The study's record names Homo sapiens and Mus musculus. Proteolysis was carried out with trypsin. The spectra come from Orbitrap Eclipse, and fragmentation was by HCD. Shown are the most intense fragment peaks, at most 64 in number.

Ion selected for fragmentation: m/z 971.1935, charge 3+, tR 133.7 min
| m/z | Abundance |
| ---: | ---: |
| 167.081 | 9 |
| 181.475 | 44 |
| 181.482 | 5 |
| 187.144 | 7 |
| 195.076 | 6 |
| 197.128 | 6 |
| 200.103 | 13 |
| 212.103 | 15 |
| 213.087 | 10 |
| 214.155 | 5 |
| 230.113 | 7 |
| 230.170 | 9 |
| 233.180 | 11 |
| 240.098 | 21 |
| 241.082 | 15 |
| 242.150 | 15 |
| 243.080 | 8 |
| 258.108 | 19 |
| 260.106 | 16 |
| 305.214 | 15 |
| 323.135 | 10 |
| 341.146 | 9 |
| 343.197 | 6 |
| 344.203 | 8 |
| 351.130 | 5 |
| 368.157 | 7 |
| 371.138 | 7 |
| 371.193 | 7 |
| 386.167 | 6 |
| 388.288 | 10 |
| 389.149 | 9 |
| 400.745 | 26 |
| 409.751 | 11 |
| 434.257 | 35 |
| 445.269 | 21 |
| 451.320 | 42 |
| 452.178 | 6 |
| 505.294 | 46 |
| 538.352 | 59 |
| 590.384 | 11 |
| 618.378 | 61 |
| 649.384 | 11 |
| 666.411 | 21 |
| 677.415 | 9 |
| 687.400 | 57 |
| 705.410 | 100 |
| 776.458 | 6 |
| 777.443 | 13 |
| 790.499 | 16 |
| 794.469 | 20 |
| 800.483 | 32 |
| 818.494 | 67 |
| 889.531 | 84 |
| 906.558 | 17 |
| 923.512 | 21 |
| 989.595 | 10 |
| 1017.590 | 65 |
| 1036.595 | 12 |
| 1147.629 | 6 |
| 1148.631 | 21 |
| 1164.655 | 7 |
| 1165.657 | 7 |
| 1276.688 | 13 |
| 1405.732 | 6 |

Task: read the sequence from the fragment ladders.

Precursor m/z = 971.1935, charge = 3+, neutral mass = 2910.559 Da.

With water plus a proton (19.018) as the starting point, the y ladder from the C-terminus reads:
y1 451.320: +432.302 = K(+304.21)
y2 538.352: +87.032 = S
y3 666.411: +128.059 = Q
y4 794.469: +128.058 = Q
y5 923.512: +129.043 = E
y6 1036.595: +113.083 = L/I
y7 1164.655: +128.060 = Q
Spacing between the final y ion and MH+: 1746.91 = residues left unassigned

b ions in order from the N-terminus, measured from a proton (1.007):
b1 434.257: +433.250 = E with the terminal +304.21
b2 505.294: +71.037 = A
b3 618.378: +113.084 = L/I
b4 705.410: +87.032 = S
b5 818.494: +113.084 = L/I
b6 889.531: +71.037 = A
b7 1017.590: +128.059 = Q
b8 1148.631: +131.041 = M
b9 1276.688: +128.057 = Q
b10 1405.732: +129.044 = E

The complement of y 1164.655 lies 342.19 from b 1405.732: a gap consistent with R + W

The steps fix [TMTpro]-EALSLAQMQE[342.19 Da]QLEQQSK[TMTpro], where a mass stands for residues that they leave open. L stands for leucine or isoleucine, which have the same mass.

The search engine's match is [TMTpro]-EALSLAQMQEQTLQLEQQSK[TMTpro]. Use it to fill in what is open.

QTL weighs 342.190, for the gap of 342.19.
Peptide mass: 2910.562 Da (calculated).

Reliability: 99%
Annotated peaks: 451.320 -> y(1), 538.352 -> y(2), 666.411 -> y(3), 794.469 -> y(4), 923.512 -> y(5), 1036.595 -> y(6), 1164.655 -> y(7), 434.257 -> b(1), 505.294 -> b(2), 618.378 -> b(3), 705.410 -> b(4), 818.494 -> b(5), 889.531 -> b(6), 1017.590 -> b(7), 1148.631 -> b(8), 1276.688 -> b(9), 1405.732 -> b(10), 649.384 -> y(3)-NH3, 776.458 -> y(4)-H2O, 777.443 -> y(4)-NH3, 1147.629 -> y(7)-NH3, 687.400 -> b(4)-H2O, 800.483 -> b(5)-H2O, 590.384 -> a(3), 677.415 -> a(4), 790.499 -> a(5), 989.595 -> a(7), 200.103 -> internal-AQ, 212.103 -> internal-QT-H2O, 214.155 -> internal-LQ-CO, 230.113 -> internal-QT, 240.098 -> internal-QE-H2O, 242.150 -> internal-LQ, 258.108 -> internal-QE, 260.106 -> internal-QM, 343.197 -> internal-QTL, 368.157 -> internal-QEQ-H2O, 371.138 -> internal-MQE-H2O, 371.193 -> internal-QLE, 386.167 -> internal-QEQ, 389.149 -> internal-MQE, 305.214 -> whole tag, 1165.657 -> y(7) iso1